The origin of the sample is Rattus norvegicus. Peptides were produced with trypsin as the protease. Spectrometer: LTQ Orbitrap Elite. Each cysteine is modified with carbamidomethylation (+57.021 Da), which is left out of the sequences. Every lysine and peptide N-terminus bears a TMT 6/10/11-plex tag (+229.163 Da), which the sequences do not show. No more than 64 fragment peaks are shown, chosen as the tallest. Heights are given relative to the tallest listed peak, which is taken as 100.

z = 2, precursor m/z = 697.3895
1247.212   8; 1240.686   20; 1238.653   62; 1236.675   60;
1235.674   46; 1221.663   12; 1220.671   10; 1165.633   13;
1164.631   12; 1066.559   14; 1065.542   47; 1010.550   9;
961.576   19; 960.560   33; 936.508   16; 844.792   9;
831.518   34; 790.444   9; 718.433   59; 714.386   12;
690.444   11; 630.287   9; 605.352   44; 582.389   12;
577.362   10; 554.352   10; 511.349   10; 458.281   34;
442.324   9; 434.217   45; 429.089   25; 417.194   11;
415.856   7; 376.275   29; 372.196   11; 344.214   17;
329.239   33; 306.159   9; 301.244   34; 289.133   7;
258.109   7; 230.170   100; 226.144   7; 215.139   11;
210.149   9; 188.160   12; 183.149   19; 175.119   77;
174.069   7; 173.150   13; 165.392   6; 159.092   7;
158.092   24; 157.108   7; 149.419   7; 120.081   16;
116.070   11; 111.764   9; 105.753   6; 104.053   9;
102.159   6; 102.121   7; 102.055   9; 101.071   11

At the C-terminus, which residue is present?
Arginine (R).

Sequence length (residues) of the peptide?
9 residues long.

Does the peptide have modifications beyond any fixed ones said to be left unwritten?
No modifications to list.

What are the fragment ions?
mz,ion
175.119,y1 +R
306.159,y2 +M
434.217,y3 +Q
1065.542,y8
329.239,b1 +V
458.281,b2 +E
605.352,b3 +F
718.433,b4 +I
831.518,b5 +L
960.560,b6 +E
157.108,y1-H2O
158.092,y1-NH3
289.133,y2-NH3
417.194,y3-NH3
301.244,a1
577.362,a3
258.109,internal-EQ
101.071,imm. Q
102.055,imm. E
104.053,imm. M
120.081,imm. F
230.170,tag ion

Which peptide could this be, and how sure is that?
1) VEFILEQMR | 99%

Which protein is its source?
26S proteasome non-ATPase regulatory subunit 12 (Psmd12, Q5XIC6), residues 183 to 191; the same sequence is also encoded elsewhere (other genes: 1).